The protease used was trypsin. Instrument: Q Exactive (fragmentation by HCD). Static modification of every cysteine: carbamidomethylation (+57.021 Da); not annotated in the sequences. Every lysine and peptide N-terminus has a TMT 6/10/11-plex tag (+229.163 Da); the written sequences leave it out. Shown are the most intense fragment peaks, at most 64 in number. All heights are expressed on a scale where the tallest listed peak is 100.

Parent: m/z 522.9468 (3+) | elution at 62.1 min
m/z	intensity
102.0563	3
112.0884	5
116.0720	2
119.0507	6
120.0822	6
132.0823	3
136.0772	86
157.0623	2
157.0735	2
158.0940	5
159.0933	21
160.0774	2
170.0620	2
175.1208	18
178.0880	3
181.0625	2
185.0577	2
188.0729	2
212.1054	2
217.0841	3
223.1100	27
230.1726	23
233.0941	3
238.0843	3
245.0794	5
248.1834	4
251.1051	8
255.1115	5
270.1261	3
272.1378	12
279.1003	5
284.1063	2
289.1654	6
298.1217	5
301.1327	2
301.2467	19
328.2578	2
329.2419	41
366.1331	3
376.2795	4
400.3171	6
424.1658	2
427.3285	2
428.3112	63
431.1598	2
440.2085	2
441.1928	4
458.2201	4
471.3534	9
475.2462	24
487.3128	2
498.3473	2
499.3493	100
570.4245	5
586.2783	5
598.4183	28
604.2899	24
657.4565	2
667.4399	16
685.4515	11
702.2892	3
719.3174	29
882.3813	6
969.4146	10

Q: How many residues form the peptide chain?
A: 11 residues long.

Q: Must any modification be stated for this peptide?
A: No modifications to list.

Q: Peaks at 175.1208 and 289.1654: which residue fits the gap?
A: Gap 114.0446: asparagine (N), residue mass 114.0429.

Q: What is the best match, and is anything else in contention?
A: VVAVSYDEWNR (prob. 99%)

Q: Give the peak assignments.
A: 499.3493 = b3; 136.0772 = Imm-Y; 428.3112 = b2; 329.2419 = b1; 719.3174 = y5; 598.4183 = b4; 223.1100 = internal SY-CO; 604.2899 = y4; 475.2462 = y3; 230.1726 = intact tag; 159.0933 = Imm-W; 301.2467 = a1; 175.1208 = y1; 667.4399 = b5-H2O; 272.1378 = y2-NH3; 685.4515 = b5; 969.4146 = y7; 471.3534 = a3; 251.1051 = internal SY; 882.3813 = y6; 400.3171 = a2; 289.1654 = y2; 570.4245 = a4; 279.1003 = internal YD; 245.0794 = internal DE; 586.2783 = y4-H2O; 112.0884 = Imm-R-NH3; 158.0940 = y1-NH3; 458.2201 = y3-NH3; 366.1331 = internal SYD; 702.2892 = y5-NH3; 233.0941 = internal SY-H2O; 217.0841 = internal DE-CO; 102.0563 = Imm-E; 431.1598 = internal DEW; 657.4565 = a5; 301.1327 = internal WN